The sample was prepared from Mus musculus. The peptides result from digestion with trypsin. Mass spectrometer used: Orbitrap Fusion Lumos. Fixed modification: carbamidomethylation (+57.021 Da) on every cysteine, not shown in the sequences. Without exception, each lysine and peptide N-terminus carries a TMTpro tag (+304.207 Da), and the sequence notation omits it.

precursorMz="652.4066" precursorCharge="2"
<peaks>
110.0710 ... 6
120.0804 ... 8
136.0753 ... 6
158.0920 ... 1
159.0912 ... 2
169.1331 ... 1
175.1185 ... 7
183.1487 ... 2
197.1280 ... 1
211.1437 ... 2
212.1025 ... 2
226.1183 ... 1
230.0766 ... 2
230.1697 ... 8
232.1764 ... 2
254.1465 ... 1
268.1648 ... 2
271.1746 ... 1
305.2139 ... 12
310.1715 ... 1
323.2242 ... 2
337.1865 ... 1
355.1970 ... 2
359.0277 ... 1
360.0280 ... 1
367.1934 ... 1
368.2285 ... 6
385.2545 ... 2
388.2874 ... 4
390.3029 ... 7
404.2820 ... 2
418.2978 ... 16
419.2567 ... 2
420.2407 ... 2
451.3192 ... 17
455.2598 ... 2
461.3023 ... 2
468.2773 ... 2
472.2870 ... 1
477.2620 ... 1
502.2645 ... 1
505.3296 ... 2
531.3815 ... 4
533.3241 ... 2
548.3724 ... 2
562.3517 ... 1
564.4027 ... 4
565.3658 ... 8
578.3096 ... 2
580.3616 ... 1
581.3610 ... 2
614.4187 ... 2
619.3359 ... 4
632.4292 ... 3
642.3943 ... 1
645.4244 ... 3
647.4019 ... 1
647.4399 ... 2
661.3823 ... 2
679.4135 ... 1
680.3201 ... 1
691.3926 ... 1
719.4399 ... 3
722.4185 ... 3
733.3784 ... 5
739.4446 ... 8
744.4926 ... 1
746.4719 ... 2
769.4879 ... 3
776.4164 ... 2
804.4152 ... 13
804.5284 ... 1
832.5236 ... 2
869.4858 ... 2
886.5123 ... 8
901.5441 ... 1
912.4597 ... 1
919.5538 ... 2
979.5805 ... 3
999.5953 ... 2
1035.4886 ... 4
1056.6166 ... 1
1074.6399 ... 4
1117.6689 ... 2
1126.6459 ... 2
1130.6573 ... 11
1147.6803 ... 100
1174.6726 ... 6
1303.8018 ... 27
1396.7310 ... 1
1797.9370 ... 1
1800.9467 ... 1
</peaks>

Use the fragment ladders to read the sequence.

The uncharged mass of the precursor at m/z 652.4066 (2+) is 1302.799 Da.

y series, read from the C-terminus, beginning at water plus a proton (19.018):
y1 175.1185: +156.1007 = R
y3 385.2545: +210.1360 = a gap that may be L/I + P (this step gives no order)
y4 472.2870: +87.0325 = S
y6 642.3943: +170.1073 = a gap that may be A + V, or G + L/I (this step gives no order)
y7 739.4446: +97.0503 = P
y8 886.5123: +147.0677 = F
MH+ minus the last y ion: 417.29 = L/I with the terminal +304.21

b series, N-terminal end first, starting from the mass of a proton (1.007):
b1 418.2978: +417.2905 = L/I with the terminal +304.21
b2 565.3658: +147.0680 = F
b4 719.4399: +154.0741 = a gap that may be G + P (this step gives no order)
b5 832.5236: +113.0837 = L/I
b6 919.5538: +87.0302 = S
End of the b ladder to MH+ - H2O: 366.24 = a gap that this step does not resolve

Across the two ladders, b 719.4399 to the complement of y 642.3943: 57.02 = G

The steps fix LFPGLS[gap 210.1360]R, where a mass stands for residues that they leave open. Each L may be isoleucine.

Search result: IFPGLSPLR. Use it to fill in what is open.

210.1360 = PL (calculated 210.137)
The whole peptide comes to 1302.798 Da, against 1302.799 measured.

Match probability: 0.99
Peak assignments:
precursor	1303.8018
b1	418.2978
cleaved tag	305.2139
y8	886.5123
y7	739.4446
imm(F)	120.0804
b2	565.3658
a1	390.3029
y1	175.1185
y3-NH3	368.2285
b4	719.4399
y7-NH3	722.4185
y3	385.2545
y8-NH3	869.4858
y4-NH3	455.2598
b6	919.5538
b5	832.5236
internal-PGLS	355.1970
internal-PGL	268.1648
b6-H2O	901.5441
y2-NH3	271.1746
y6	642.3943
y4	472.2870
a5	804.5284
y1-NH3	158.0920